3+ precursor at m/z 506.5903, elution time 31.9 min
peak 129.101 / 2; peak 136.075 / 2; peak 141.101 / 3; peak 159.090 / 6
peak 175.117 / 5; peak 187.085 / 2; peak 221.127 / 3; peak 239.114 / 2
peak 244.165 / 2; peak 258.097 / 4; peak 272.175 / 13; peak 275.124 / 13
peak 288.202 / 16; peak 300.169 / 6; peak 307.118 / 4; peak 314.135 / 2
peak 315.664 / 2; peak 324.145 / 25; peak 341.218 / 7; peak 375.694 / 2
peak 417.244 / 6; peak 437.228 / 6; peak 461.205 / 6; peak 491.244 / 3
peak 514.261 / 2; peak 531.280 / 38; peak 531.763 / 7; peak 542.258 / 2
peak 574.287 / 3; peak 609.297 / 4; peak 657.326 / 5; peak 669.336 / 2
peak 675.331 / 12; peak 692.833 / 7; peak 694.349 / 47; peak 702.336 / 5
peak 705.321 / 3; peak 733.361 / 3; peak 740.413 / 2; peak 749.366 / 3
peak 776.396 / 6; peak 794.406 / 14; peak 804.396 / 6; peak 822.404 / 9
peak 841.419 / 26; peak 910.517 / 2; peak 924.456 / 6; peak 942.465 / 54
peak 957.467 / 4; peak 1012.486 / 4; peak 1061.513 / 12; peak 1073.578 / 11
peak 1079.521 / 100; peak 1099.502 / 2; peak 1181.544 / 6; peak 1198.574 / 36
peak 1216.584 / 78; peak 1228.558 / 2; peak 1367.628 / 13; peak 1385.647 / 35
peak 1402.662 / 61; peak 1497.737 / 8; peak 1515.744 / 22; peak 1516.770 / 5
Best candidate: GNC(cam)IYAVHYVPPK (0.90)
Mods: carbamidomethylation on C3; Molecular formula: C70H104N18O18S; Explained intensity: 4%; Backbone bonds with an ion: 5 of 12; Protein match: Filamin-A (cher, Q9VEN1); Stretches of unproven order: G1-I4, A6-V7, H8-V10, P12-K13
Fragment annotation:
y1-H2O: 129.101
imm Y: 136.075
y2: 244.165
y3: 341.218
y6: 740.413
y8: 910.517
y9: 1073.578

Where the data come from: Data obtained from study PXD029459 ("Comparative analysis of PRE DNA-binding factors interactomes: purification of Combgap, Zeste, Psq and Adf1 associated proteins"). The sample was obtained from Drosophila melanogaster. The sample was digested using trypsin. Measurements were performed with Orbitrap Fusion Lumos as the instrument.